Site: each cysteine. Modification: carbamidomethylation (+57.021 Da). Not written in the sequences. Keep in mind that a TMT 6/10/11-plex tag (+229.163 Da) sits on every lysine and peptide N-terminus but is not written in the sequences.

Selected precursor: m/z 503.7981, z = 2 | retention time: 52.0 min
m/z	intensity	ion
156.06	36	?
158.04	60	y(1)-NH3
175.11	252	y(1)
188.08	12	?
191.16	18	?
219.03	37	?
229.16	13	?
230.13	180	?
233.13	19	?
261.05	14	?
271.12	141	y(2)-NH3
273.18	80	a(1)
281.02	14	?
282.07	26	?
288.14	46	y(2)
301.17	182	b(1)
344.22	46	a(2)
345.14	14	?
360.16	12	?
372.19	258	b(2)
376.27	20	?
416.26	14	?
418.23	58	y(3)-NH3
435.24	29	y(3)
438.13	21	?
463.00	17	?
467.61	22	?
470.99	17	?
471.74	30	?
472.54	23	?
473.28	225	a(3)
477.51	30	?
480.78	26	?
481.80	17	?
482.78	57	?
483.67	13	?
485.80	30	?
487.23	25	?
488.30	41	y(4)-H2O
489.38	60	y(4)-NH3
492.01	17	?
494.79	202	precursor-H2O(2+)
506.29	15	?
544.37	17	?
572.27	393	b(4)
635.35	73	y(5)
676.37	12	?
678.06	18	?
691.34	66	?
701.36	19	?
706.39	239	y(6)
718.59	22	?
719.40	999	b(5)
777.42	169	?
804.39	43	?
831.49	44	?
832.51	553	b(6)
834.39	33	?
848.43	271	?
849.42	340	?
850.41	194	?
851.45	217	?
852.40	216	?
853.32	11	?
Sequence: AAEAFLR (very high)
Modifications: only the fixed ones
Precursor error: +0.6 ppm
Intensity explained: 61%
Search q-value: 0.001
Protein: Ribosome biogenesis protein BMS1 homolog (BMS1, Q14692)
Taxon: Homo sapiens
Measured neutral mass: 1005.582 Da

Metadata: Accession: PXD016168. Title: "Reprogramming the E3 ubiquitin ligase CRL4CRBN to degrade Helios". Biological source: Homo sapiens. The protein sample was treated with trypsin for digestion. These are CID spectra acquired on Orbitrap Fusion Lumos. The fragment scans are low resolution (about ±0.5 m/z).